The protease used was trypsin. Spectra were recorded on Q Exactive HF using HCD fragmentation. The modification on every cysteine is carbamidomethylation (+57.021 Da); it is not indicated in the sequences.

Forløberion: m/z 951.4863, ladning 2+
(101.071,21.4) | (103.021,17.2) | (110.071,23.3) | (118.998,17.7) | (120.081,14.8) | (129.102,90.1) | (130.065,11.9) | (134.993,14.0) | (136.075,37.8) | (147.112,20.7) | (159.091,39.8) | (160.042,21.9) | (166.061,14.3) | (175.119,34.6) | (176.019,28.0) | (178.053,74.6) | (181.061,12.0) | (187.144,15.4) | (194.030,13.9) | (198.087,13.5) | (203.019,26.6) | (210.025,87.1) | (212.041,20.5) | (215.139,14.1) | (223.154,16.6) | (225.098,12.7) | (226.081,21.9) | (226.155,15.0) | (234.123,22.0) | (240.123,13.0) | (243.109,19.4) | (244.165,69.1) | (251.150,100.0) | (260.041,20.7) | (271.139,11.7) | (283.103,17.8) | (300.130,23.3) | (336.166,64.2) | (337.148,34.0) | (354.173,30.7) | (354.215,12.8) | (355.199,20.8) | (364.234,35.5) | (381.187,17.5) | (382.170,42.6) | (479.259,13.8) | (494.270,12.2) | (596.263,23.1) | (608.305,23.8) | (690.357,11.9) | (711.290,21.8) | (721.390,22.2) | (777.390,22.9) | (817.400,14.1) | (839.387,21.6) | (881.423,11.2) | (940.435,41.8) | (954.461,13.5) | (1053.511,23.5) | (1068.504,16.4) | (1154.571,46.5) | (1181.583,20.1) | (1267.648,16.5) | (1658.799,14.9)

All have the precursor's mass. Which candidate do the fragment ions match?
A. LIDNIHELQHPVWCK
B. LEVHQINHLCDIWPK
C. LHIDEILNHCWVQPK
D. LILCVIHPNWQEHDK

Result: C, LHIDEILNHCWVQPK.

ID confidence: firm, 99%
Ions assigned:
immonium Q: 101.071
immonium H: 110.071
y1-H2O: 129.102
y1: 147.112
immonium W: 159.091
a2: 223.154
y2-H2O: 226.155
y2: 244.165
b2: 251.150
y3-H2O: 354.215
y3-NH3: 355.199
b3: 364.234
b4: 479.259
b5: 608.305
b6: 721.390
y6: 817.400
y7: 954.461
y8: 1068.504
y9: 1181.583
b13: 1658.799